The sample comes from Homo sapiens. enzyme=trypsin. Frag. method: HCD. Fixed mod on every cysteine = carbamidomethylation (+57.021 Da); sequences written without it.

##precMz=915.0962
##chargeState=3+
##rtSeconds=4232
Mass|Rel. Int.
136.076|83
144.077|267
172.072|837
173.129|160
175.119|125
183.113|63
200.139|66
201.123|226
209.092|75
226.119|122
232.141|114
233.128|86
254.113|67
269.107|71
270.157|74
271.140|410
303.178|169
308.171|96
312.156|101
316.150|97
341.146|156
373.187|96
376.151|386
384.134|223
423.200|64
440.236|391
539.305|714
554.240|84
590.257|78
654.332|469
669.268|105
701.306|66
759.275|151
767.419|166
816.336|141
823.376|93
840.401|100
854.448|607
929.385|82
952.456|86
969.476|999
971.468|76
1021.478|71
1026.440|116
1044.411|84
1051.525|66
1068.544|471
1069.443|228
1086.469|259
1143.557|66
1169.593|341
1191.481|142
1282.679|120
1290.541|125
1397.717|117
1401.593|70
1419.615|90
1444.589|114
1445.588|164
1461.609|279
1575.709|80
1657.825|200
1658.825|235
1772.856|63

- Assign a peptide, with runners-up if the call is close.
  [Carbamyl]-QVFDGLHMDPYDLTVDSLDVHAGR
Confidence in the match: 0.99
Runners-up: -

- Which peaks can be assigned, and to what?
    969.476 y9
  172.072 b1
  539.305 y5
  854.448 y8
  1068.544 y10
  654.332 y6
  271.140 b2
  440.236 y4
  376.151 internal DPY
  1169.593 y11
  1461.609 b12
  144.077 a1
  1086.469 b9
  1658.825 y15 iso1
  1069.443 b9-NH3
  201.123 internal TV
  384.134 internal HMD
  1657.825 y15
  303.178 y3
  767.419 y7
  1445.588 b12-NH3 iso1
  173.129 internal TV-CO
  175.119 y1
  1282.679 y12
  1397.717 y13
  232.141 y2
  1444.589 b12-NH3
  840.401 b7
  316.150 internal TVD
  308.171 internal GLH
  823.376 b7-NH3
  952.456 y17(2+)
  136.076 imm(Y)
  590.257 b5
  270.157 y5(2+)
  269.107 internal HM
  254.113 b2-NH3
  1051.525 y10-NH3
  423.200 internal DGLH
  1772.856 y16
  183.113 internal TV-H2O

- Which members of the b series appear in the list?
  b1, b2, b5, b7, b9 and b12.

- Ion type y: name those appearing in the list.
  y1, y2, y3, y4, y5, y6, y7, y8, y9, y10, y11, y12, y13, y15, y16 and y17.